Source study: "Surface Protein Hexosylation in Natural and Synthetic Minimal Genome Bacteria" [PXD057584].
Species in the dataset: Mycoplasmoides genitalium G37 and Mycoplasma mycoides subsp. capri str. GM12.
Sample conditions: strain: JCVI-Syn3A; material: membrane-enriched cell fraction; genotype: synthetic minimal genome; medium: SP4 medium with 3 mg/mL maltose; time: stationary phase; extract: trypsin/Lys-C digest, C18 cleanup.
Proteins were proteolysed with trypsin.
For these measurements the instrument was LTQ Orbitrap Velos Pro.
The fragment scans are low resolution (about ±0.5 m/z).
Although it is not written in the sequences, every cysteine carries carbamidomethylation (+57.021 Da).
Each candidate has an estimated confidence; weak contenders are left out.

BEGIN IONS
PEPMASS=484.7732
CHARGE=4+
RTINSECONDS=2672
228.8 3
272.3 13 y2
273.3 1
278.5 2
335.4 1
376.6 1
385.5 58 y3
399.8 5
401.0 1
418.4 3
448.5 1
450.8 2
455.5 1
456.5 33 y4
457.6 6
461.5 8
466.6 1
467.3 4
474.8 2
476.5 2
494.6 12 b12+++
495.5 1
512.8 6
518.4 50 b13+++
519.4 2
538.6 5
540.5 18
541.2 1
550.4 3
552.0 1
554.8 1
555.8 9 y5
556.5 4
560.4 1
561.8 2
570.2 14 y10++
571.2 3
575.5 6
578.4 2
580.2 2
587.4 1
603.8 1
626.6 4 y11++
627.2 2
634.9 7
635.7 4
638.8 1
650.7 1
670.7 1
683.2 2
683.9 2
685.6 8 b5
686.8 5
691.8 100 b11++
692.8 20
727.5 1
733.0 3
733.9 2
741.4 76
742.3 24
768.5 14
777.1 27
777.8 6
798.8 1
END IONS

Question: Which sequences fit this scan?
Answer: KMYDFLDKLINVALPR [0.98]

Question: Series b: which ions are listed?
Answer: b5, b11, b12 and b13.

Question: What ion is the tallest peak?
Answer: Peak m/z 691.8 -> b11++: the first 11 residues (KMYDFLDKLIN), charge 2+.

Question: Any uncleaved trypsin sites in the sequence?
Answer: Missed cleavage count: 2; located after K1 and K8.